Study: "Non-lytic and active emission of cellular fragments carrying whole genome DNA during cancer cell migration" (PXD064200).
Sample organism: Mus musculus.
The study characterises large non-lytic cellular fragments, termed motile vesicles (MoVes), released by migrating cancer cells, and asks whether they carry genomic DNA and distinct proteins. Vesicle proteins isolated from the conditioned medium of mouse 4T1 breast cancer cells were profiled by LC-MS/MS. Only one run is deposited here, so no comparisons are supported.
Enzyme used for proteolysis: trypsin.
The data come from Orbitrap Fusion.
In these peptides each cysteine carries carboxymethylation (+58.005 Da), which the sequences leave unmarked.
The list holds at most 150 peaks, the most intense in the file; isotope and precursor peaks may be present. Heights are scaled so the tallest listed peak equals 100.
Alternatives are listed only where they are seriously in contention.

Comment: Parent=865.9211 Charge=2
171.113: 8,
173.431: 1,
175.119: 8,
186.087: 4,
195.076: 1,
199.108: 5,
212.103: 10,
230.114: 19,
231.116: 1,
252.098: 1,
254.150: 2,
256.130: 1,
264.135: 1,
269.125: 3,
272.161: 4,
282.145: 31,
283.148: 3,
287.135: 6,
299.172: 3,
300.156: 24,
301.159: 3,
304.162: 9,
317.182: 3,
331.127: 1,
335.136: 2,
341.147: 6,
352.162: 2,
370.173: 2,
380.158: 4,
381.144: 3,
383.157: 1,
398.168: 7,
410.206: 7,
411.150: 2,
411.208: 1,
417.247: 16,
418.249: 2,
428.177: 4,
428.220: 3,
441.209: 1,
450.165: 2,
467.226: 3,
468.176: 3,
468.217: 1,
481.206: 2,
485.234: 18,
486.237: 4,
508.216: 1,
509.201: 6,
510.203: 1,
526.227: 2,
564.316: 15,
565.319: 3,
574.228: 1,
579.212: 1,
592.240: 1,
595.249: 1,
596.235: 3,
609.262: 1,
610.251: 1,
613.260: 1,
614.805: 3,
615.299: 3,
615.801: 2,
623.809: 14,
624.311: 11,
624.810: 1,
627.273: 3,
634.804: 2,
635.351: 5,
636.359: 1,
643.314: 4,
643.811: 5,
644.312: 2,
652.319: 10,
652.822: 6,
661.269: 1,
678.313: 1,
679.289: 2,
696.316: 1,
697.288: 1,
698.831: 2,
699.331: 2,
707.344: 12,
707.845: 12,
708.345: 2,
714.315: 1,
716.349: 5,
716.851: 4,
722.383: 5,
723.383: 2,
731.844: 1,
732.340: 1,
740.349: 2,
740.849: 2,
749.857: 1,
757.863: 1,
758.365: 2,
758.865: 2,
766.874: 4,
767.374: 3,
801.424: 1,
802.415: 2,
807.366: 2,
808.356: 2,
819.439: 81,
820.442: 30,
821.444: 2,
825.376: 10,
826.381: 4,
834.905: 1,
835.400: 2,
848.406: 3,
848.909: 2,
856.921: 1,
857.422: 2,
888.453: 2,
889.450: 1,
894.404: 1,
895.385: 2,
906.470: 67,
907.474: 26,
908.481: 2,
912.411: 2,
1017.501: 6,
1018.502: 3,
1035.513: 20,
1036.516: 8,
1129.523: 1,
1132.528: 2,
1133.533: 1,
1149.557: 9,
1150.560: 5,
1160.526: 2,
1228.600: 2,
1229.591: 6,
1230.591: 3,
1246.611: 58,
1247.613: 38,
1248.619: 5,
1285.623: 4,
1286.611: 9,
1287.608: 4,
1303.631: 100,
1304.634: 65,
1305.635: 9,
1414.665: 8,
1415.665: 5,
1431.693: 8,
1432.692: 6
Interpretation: [+27.9949]-GITQGPNESPSAFLER
Match confidence: low, 45%
Competing matches: GIT[+27.9949]QGPNESPSAFLER, very low, 15%
The doubt is over which residue is modified.
Annotated peaks (top candidate): a2 (171.113) | y1 (175.119) | int(QG) (186.087) | b2 (199.108) | int(PN) (212.103) | int(TQ) (230.114) | int(TQ) M+1 (231.116) | int(PSA) (256.130) | int(GPN) (269.125) | a3 (272.161) | b3-H2O (282.145) | b3-H2O M+1 (283.148) | y2-NH3 (287.135) | b3 (300.156) | b3 M+1 (301.159) | y2 (304.162) | int(NES) (331.127) | int(PNE) (341.147) | int(GPNE) (398.168) | b4-H2O (410.206) | b4-H2O M+1 (411.208) | y3 (417.247) | y3 M+1 (418.249) | int(PNES) (428.177) | b4 (428.220) | b5-H2O (467.226) | b5 (485.234) | b5 M+1 (486.237) | y4 (564.316) | y4 M+1 (565.319) | y11-H2O 2+ (614.805) | y11-NH3 2+ (615.299) | y11-NH3 2+ M+1 (615.801) | y11 2+ (623.809) | y11 2+ M+1 (624.311) | y11 2+ M+2 (624.810) | y5 (635.351) | y5 M+1 (636.359) | y12-H2O 2+ (643.314) | y12-NH3 2+ (643.811) | y12-NH3 2+ M+1 (644.312) | y12 2+ (652.319) | y12 2+ M+1 (652.822) | y13-H2O 2+ (707.344) | y13-H2O 2+ M+1 (707.845) | y13-H2O 2+ M+2 (708.345) | y13 2+ (716.349) | y13 2+ M+1 (716.851) | y6 (722.383) | y6 M+1 (723.383) | y14-H2O 2+ (757.863) | y14-NH3 2+ (758.365) | y14-NH3 2+ M+1 (758.865) | y14 2+ (766.874) | y14 2+ M+1 (767.374) | y7-H2O (801.424) | y7-NH3 (802.415) | b8-H2O (807.366) | b8-NH3 (808.356) | y7 (819.439) | y7 M+1 (820.442) | y7 M+2 (821.444) | b8 (825.376) | b8 M+1 (826.381) | precursor-H2O 2+ (856.921) | precursor-H2O 2+ M+1 (857.422) | y8-H2O (888.453) | y8-H2O M+1 (889.450) | b9-H2O (894.404) | b9-NH3 (895.385) | y8 (906.470) | y8 M+1 (907.474) | y8 M+2 (908.481) | b9 (912.411) | y9-H2O (1017.501) | y9-H2O M+1 (1018.502) | y9 (1035.513) | y9 M+1 (1036.516) | y10-NH3 (1132.528) | y10-NH3 M+1 (1133.533) | y10 (1149.557) | y10 M+1 (1150.560) | y11-H2O (1228.600) | y11-NH3 (1229.591) | y11-NH3 M+1 (1230.591) | y11 (1246.611) | y11 M+1 (1247.613) | y11 M+2 (1248.619) | y12-H2O (1285.623) | y12-NH3 (1286.611) | y12-NH3 M+1 (1287.608) | y12 (1303.631) | y12 M+1 (1304.634) | y12 M+2 (1305.635) | y13-NH3 (1414.665) | y13-NH3 M+1 (1415.665) | y13 (1431.693) | y13 M+1 (1432.692)